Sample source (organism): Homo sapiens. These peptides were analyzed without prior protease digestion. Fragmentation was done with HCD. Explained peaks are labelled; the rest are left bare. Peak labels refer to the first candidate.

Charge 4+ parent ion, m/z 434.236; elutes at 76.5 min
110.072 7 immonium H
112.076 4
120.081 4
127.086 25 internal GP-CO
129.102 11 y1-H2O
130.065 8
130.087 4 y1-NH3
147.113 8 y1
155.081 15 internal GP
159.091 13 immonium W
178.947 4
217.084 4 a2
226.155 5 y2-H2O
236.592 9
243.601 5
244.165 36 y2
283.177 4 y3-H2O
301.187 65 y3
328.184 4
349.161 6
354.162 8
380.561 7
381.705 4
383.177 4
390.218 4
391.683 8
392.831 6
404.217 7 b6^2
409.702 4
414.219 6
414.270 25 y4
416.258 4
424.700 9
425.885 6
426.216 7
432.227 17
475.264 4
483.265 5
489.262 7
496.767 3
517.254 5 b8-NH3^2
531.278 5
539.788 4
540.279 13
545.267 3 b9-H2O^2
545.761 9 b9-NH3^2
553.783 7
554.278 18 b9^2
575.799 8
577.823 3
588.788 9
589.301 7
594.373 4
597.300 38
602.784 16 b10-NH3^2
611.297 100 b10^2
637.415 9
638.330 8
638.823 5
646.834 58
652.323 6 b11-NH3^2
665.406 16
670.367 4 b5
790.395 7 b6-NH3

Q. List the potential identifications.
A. DEIRRHWGGNVLGPK
Probability: 0.99

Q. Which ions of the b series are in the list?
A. b5, b6, b9 and b10.